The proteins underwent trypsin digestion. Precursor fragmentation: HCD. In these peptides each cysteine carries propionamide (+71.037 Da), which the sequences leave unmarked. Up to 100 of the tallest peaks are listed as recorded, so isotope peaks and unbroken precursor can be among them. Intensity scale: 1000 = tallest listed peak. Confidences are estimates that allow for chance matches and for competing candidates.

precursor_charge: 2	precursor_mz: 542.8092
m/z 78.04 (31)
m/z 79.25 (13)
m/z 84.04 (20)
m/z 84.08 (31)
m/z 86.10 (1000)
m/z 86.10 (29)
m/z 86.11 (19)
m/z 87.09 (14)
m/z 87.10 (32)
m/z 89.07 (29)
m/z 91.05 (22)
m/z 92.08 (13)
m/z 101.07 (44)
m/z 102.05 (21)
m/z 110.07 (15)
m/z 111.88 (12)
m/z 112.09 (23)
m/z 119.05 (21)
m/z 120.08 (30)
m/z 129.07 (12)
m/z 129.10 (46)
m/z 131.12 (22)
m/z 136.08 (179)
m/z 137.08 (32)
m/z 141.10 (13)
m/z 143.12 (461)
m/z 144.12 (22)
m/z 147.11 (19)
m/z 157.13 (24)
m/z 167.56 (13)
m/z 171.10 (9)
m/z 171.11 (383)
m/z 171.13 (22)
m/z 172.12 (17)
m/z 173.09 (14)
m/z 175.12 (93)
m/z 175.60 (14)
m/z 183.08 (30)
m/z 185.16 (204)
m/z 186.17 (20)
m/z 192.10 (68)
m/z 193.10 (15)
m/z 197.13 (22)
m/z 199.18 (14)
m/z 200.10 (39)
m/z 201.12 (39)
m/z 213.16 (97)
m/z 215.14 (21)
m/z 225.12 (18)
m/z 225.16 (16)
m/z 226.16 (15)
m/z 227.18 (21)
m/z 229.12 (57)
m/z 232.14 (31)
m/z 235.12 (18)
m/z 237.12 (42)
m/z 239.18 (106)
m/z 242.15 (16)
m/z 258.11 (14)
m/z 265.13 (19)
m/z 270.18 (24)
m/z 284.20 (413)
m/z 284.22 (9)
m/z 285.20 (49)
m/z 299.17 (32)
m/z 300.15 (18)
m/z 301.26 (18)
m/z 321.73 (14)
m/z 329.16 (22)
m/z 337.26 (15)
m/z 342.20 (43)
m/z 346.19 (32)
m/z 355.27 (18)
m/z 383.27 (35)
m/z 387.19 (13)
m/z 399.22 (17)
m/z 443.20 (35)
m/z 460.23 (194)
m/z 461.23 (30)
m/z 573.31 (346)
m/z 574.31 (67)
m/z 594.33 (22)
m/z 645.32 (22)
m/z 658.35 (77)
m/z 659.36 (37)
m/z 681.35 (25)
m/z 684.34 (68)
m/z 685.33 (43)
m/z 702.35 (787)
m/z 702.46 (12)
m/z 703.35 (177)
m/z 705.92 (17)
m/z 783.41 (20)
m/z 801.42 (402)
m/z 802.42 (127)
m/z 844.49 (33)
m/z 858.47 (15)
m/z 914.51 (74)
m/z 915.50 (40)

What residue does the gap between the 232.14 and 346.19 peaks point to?
The peaks are 114.05 apart, matching asparagine (N) with residue mass 114.04.

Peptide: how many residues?
10 residues in total.

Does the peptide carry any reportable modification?
No, nothing to report.

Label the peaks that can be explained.
Imm-E-H2O: 84.04
Imm-L/I: 86.10
Imm-E: 102.05
Imm-R-NH3: 112.09
a2: 143.12
a2 isotope: 144.12
b2: 171.11
b2 isotope: 172.12
y1: 175.12
int LV-CO: 185.16
int LV-CO isotope: 186.17
int LL-CO: 199.18
int VE-CO: 201.12
int LV: 213.16
int LL: 227.18
int VE: 229.12
y2: 232.14
b3: 284.20
b3 isotope: 285.20
y3-NH3: 329.16
int LVE: 342.20
y3: 346.19
a4: 355.27
b4: 383.27
y4-NH3: 443.20
y4: 460.23
y4 isotope: 461.23
y5: 573.31
y5 isotope: 574.31
y6-H2O: 684.34
y6-NH3: 685.33
y6: 702.35
y6 isotope: 703.35
y7-H2O: 783.41
y7: 801.42
y7 isotope: 802.42
y8: 914.51

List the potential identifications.
GLLVEINNGR, 0.99

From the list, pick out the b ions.
b2, b3 and b4.

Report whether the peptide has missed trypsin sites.
There are none.